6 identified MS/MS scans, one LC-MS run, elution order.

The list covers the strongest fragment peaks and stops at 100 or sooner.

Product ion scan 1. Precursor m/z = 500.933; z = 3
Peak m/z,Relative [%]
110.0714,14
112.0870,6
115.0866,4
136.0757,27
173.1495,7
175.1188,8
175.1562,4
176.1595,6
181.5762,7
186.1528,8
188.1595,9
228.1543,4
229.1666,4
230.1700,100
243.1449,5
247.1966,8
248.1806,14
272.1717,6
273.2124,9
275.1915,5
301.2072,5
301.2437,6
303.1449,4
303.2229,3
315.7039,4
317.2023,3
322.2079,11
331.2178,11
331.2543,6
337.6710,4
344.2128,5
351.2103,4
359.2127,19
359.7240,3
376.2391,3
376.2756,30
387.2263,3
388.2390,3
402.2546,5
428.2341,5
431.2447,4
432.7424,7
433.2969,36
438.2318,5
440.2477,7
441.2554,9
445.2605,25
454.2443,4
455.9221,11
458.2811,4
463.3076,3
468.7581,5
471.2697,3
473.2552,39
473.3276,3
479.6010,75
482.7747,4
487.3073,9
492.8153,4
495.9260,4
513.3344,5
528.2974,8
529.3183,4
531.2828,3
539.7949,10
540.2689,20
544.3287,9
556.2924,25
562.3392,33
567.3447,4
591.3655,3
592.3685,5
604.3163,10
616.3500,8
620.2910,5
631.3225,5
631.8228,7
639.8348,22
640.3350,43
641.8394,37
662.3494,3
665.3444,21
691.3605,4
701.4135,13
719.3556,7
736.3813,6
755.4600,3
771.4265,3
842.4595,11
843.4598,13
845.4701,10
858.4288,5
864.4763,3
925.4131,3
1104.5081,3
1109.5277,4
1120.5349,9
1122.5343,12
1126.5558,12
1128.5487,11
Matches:
* [+229.1629]-ENM[+15.9949]YREGK[+229.1629] [99%]
Calculated mass: 1499.7808 Da; Taxon: Mus musculus; Residues the ladder does not order: none
Ions assigned: 112.0870 is immonium R-17; 136.0757 is immonium Y; 230.1700 is intact tag; 331.2178 is a_1; 351.2103 is y_4-17^2+; 359.2127 is b_1; 359.7240 is y_4^2+; 376.2756 is y_1; 432.7424 is y_5-17^2+; 433.2969 is y_2; 441.2554 is y_5^2+; 445.2605 is a_2; 473.2552 is b_2; 479.6010 is prec-64^3+; 544.3287 is y_3-18; 556.2924 is b_3-64; 562.3392 is y_3; 620.2910 is b_3; 701.4135 is y_4-17; 719.3556 is b_4-64; 864.4763 is y_5-17

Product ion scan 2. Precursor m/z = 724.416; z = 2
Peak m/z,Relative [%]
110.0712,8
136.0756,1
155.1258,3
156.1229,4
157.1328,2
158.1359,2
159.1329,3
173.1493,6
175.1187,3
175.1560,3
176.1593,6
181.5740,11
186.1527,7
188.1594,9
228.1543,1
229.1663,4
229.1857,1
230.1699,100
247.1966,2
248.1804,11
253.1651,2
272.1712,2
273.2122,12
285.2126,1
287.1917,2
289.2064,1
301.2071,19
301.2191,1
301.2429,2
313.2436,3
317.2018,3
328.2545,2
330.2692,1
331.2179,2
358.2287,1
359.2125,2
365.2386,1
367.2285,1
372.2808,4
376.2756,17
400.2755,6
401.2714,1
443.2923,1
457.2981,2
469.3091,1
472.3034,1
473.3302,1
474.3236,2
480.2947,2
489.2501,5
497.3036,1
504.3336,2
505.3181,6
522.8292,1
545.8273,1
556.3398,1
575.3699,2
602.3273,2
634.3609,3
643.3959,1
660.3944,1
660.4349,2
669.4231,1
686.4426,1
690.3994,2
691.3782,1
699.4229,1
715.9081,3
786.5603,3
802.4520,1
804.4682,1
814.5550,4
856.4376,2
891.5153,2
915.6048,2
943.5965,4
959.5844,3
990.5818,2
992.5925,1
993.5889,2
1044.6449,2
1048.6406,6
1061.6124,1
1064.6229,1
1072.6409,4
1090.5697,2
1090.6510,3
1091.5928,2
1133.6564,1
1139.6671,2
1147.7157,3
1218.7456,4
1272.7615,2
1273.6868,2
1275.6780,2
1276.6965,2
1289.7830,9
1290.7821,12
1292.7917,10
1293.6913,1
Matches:
* [+229.1629]-SGDLRDAQK[+229.1629] [90%]
Calculated mass: 1446.8196 Da; Residues the ladder does not order: G2-D3, L4-R5
Ions assigned: 230.1699 is intact tag; 289.2064 is a_1; 317.2018 is b_1; 376.2756 is y_1; 480.2947 is y_6^2+; 489.2501 is b_3; 504.3336 is y_2; 575.3699 is y_3; 690.3994 is y_4; 715.9081 is prec-17^2+; 856.4376 is b_6-17; 959.5844 is y_6

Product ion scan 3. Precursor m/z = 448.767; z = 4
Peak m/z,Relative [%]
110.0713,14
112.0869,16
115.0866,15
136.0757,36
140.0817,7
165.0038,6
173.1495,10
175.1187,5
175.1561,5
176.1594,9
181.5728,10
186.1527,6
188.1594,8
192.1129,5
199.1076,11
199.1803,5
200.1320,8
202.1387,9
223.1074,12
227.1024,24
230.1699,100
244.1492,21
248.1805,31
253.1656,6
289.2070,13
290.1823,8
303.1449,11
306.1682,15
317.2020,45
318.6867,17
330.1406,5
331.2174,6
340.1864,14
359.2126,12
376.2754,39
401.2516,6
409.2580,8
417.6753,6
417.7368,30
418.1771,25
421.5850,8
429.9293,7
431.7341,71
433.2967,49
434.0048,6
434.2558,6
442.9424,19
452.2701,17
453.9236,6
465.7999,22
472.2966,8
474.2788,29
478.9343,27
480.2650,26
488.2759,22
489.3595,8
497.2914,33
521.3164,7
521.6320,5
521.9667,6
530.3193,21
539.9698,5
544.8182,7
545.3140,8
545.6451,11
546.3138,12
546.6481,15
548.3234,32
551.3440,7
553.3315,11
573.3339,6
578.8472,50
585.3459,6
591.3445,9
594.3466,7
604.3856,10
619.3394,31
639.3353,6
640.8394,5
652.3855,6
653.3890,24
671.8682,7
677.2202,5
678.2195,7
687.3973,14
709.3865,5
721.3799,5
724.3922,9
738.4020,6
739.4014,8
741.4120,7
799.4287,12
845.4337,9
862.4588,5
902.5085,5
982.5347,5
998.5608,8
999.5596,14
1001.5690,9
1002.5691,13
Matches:
* [+229.1629]-SYRPELIRDGK[+229.1629] [99%]
Calculated mass: 1791.0409 Da; Taxon: Mus musculus; Residues the ladder does not order: none
Ions assigned: 112.0869 is immonium R-17; 136.0757 is immonium Y; 230.1699 is intact tag; 289.2070 is a_1; 317.2020 is b_1; 318.6867 is b_3^2+; 340.1864 is internal PEL; 376.2754 is y_1; 409.2580 is y_5^2+; 431.7341 is b_5^2+; 433.2967 is y_2; 452.2701 is a_2; 453.9236 is b_9^3+; 465.7999 is y_6^2+; 480.2650 is b_2; 488.2759 is b_6^2+; 521.3164 is y_7-18^2+; 530.3193 is y_7^2+; 544.8182 is b_7^2+; 548.3234 is y_3; 578.8472 is y_8^2+; 619.3394 is b_3-17; 671.8682 is b_9-17^2+; 687.3973 is y_4-17; 845.4337 is b_5-17; 862.4588 is b_5

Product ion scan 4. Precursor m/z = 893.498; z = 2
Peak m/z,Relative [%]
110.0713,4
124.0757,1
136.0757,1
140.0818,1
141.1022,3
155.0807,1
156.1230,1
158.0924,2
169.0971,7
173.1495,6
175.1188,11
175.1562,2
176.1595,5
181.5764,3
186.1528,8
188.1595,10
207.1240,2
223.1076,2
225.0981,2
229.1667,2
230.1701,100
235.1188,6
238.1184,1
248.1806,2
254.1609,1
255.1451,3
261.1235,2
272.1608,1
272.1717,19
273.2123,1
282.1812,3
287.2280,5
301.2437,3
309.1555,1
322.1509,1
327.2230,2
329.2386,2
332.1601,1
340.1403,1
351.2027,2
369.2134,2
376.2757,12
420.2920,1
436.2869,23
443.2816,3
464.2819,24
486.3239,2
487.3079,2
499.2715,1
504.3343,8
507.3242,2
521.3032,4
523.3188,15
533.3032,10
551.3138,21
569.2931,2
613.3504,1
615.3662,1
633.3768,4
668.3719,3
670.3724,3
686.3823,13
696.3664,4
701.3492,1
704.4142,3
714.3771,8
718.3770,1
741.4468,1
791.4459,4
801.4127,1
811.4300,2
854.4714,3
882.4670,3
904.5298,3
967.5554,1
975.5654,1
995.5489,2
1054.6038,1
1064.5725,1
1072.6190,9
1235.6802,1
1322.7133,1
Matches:
* [+229.1629]-PHSYPALSAEQK[+229.1629] [99%]
Calculated mass: 1784.9827 Da; Taxon: Mus musculus; Residues the ladder does not order: none
Ions assigned: 110.0713 is immonium H; 136.0757 is immonium Y; 230.1701 is intact tag; 272.1608 is internal ALS; 282.1812 is internal PAL; 327.2230 is b_1; 332.1601 is internal YPA; 369.2134 is internal PALS; 376.2757 is y_1; 436.2869 is a_2; 464.2819 is b_2; 486.3239 is y_2-18; 487.3079 is y_2-17; 504.3343 is y_2; 523.3188 is a_3; 533.3032 is b_3-18; 551.3138 is b_3; 569.2931 is internal PALSAE; 615.3662 is y_3-18; 633.3768 is y_3; 686.3823 is a_4; 696.3664 is b_4-18; 704.4142 is y_4; 714.3771 is b_4; 791.4459 is y_5; 811.4300 is b_5; 854.4714 is a_6; 882.4670 is b_6; 904.5298 is y_6; 967.5554 is a_7; 975.5654 is y_7; 995.5489 is b_7; 1054.6038 is y_8-18; 1064.5725 is b_8-18; 1072.6190 is y_8; 1235.6802 is y_9; 1322.7133 is y_10

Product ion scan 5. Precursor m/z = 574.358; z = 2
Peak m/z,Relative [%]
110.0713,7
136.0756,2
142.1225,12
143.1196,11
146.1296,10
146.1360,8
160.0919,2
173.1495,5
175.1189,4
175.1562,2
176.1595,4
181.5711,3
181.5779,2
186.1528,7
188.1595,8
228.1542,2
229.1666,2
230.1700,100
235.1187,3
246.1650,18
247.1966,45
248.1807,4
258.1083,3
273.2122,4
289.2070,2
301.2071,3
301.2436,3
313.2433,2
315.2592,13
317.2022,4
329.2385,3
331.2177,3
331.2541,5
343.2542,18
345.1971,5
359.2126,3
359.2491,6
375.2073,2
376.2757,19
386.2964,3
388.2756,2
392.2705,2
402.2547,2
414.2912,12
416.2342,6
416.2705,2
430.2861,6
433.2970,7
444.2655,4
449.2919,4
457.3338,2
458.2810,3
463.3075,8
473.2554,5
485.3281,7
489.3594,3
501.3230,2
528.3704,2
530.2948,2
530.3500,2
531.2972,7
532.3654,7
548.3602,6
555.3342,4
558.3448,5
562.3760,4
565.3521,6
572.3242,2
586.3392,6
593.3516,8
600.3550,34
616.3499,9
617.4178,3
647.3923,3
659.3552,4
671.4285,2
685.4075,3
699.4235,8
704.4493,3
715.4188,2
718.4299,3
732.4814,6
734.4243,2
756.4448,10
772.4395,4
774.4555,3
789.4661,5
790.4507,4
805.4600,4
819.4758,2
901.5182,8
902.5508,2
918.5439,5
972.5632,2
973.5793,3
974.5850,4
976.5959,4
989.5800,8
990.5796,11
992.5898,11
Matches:
* [+229.1629]-VTADVGK[+229.1629] [90%]
Calculated mass: 1146.7014 Da; Taxon: Mus musculus; Residues the ladder does not order: none
Ions assigned: 230.1700 is intact tag; 301.2436 is a_1; 329.2385 is b_1; 359.2491 is y_1-17; 376.2757 is y_1; 416.2705 is y_2-17; 430.2861 is b_2; 433.2970 is y_2; 501.3230 is b_3; 532.3654 is y_3; 565.3521 is prec-18^2+; 616.3499 is b_4; 647.3923 is y_4; 715.4188 is b_5; 718.4299 is y_5; 772.4395 is b_6; 819.4758 is y_6
Likely co-fragmented peptide: [+229.1629]-ADGIVSK[+229.1629]/2 at m/z 574.36, with 416.2342 is b_2; 463.3075 is y_2; 473.2554 is b_3; 562.3760 is y_3; 586.3392 is b_4; 685.4075 is b_5; 732.4814 is y_5

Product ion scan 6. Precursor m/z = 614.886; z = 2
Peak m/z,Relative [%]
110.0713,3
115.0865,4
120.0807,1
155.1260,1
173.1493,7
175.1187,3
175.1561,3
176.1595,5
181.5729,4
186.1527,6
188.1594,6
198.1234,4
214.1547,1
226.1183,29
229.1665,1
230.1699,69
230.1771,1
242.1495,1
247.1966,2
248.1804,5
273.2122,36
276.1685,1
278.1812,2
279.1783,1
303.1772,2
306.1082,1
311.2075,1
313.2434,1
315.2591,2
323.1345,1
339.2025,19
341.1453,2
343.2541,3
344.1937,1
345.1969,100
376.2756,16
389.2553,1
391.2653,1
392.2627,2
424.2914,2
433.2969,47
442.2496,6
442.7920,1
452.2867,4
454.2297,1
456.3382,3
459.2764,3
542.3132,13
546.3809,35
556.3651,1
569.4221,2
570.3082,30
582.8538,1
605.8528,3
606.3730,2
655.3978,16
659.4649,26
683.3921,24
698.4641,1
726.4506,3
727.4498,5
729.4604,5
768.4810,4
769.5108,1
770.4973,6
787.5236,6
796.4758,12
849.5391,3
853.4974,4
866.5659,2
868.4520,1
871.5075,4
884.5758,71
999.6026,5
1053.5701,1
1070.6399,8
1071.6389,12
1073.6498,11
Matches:
* [+229.1629]-DPQLLGK[+229.1629] [99%]
Calculated mass: 1227.7593 Da; Residues the ladder does not order: none
Ions assigned: 198.1234 is internal PQ-28; 214.1547 is internal QL-28; 226.1183 is internal PQ; 230.1699 is intact tag; 242.1495 is internal QL; 339.2025 is internal PQL; 345.1969 is b_1; 376.2756 is y_1; 433.2969 is y_2; 442.2496 is b_2; 442.7920 is y_6^2+; 452.2867 is internal PQLL; 542.3132 is a_3; 546.3809 is y_3; 570.3082 is b_3; 606.3730 is prec-17^2+; 655.3978 is a_4; 659.4649 is y_4; 683.3921 is b_4; 768.4810 is a_5; 770.4973 is y_5-17; 787.5236 is y_5; 796.4758 is b_5; 853.4974 is b_6; 884.5758 is y_6

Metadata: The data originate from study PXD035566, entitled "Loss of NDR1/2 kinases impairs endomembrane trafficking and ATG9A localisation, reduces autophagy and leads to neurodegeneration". Species: Mus musculus. Sample details: strain: C57BL/6J background; material: hippocampus; time: postnatal day 20; extract: total proteome (phospho-enrichment flow-through), high-pH reversed-phase fraction; tmt mix: 5 control and 5 Ndr1/2 double knockout hippocampi; fraction: high-pH fraction 4. Proteolytic enzyme: trypsin. The peptide ions were fragmented by HCD; the mass spectrometer was Orbitrap Eclipse.